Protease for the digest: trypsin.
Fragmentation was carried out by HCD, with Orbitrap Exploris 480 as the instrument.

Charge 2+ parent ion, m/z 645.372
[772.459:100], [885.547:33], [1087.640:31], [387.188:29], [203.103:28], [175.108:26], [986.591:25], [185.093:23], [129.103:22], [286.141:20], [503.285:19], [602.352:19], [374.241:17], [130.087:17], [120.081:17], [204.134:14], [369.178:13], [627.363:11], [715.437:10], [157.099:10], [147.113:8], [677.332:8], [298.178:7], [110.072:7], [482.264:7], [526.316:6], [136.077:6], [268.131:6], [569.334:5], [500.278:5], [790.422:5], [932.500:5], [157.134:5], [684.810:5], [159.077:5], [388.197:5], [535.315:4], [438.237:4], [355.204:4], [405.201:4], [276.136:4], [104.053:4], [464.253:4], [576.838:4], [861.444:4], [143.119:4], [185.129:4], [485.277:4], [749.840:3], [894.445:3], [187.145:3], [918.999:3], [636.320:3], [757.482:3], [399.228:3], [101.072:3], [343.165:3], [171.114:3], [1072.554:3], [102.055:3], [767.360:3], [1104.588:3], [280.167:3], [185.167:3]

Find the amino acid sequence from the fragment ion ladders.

In neutral form, the 2+ precursor at m/z 645.372 has a mass of 1288.729 Da.

y ladder (C-terminus first), start = water + proton (19.018):
y1 147.113: +128.095 = K
y2 204.134: +57.021 = G
y4 374.241: +170.107 = a gap (could be A + V, or G + L/I, in either order)
y5 503.285: +129.044 = E
y6 602.352: +99.067 = V
y7 715.437: +113.085 = L/I
y8 772.459: +57.022 = G
y9 885.547: +113.088 = L/I
y10 986.591: +101.044 = T
y11 1087.640: +101.049 = T
Spacing between the final y ion and MH+: 202.10 = a gap (could be A + M, or C + V, or T + T, in either order)

b series, N-terminal residue first, counted from a proton (1.007):
b2 203.103: +202.096 = a gap (could be A + M, or C + V, or T + T, in either order)
b4 405.201: +202.098 = perhaps T + T

What the steps support is (202.096 Da)TTLGLVE(170.107 Da)GK; they leave the rest open. L is written for L/I.

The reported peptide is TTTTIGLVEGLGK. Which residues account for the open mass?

- TT: calculated 202.095, observed 202.096
- GL: calculated 170.106, observed 170.107
Its calculated mass is 1288.724 Da, and the precursor gives 1288.729.

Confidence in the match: 0.99
Annotation: imm E = 102.055, y(1)-H2O = 129.103, y(1)-NH3 = 130.087, IG-CO internal = 143.119, y(1) = 147.113, IG internal = 171.114, a(2) = 175.108, b(2)-H2O = 185.093, b(2) = 203.103, y(2) = 204.134, b(3)-H2O = 286.141, y(4) = 374.241, b(4)-H2O = 387.188, GLVE internal = 399.228, b(4) = 405.201, y(5)-H2O = 485.277, b(5)-H2O = 500.278, y(5) = 503.285, y(11)-H2O++ = 535.315, y(6) = 602.352, y(7) = 715.437, y(8) = 772.459, y(9) = 885.547, y(10) = 986.591, y(11) = 1087.640